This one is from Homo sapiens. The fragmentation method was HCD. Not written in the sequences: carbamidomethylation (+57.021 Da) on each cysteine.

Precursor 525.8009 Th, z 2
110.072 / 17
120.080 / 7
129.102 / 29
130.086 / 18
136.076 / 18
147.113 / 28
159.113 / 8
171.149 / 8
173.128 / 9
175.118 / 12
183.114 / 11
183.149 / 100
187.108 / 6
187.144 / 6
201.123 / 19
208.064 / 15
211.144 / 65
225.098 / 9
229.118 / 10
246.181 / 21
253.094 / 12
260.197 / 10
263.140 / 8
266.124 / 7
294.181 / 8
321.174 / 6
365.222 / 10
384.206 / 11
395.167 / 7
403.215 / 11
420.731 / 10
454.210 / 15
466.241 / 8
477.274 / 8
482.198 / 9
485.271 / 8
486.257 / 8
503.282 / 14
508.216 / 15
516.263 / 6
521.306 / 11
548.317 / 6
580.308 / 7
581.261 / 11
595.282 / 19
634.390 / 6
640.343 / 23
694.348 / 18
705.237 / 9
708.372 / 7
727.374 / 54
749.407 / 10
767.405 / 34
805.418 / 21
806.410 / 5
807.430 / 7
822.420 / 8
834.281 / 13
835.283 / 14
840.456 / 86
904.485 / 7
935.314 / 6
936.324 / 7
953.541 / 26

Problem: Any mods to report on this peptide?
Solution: No.

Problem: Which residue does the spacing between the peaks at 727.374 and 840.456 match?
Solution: The match is leucine or isoleucine (L/I): gap 113.082, residue mass 113.084.

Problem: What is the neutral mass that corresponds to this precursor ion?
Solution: 1049.587 Da, from (m/z − 1.00728) × 2.

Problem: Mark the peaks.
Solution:
immonium H: 110.072
y1-H2O+: 129.102
y1-NH3+: 130.086
y1+: 147.113
LS-CO internal: 173.128
LS-H2O internal: 183.114
a2+: 183.149
LS internal: 201.123
b2+: 211.144
SH internal: 225.098
EV internal: 229.118
y2+: 246.181
HQ internal: 266.124
HQE internal: 395.167
b7++: 403.215
y7++: 420.731
LSHQ internal: 466.241
y8++: 477.274
SHQE internal: 482.198
y4-H2O+: 485.271
y4-NH3+: 486.257
y4+: 503.282
b5+: 548.317
y5+: 640.343
y6+: 727.374
b7+: 805.418
y7+: 840.456
b8+: 904.485
y8+: 953.541

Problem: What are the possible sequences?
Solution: PLLSHQEVK
How sure: 99%